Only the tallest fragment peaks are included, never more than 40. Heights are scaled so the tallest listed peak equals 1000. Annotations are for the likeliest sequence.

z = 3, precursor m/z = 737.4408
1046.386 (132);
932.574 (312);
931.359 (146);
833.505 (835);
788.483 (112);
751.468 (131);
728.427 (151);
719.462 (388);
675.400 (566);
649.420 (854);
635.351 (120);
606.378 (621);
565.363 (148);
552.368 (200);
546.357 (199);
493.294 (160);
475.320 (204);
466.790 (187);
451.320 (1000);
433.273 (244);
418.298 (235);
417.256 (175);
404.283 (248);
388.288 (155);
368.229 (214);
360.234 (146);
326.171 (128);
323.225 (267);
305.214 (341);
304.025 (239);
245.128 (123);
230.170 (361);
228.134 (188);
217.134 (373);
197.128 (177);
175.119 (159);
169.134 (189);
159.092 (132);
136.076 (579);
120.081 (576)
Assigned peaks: 305.214 (whole tag) | 451.320 (y1) | 493.294 (b2) | 552.368 (y2) | 606.378 (b3) | 649.420 (y3) | 719.462 (b4) | 833.505 (b5) | 932.574 (b6)
ID: (tmtpro)-STLLNVLSGLC(cam)VPTK(tmtpro)
Confidence: very strong, 99%
Mods: a TMTpro tag on the N-terminus, carbamidomethylation on C11 and a TMTpro tag on K15; Formula: C86[13C]14H174N20[15N]4O28S; Monoisotopic mass: 2209.3001 Da; Explained intensity: 40%; Organism: Rattus norvegicus

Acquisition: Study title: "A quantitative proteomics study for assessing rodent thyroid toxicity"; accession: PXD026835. Organism of origin: Rattus norvegicus. Sample conditions: strain: Wistar (RjHan:WI), male; material: liver; fraction: 1. Enzyme: trypsin. The measurements used Q Exactive HF as the mass spectrometer and HCD for fragmentation.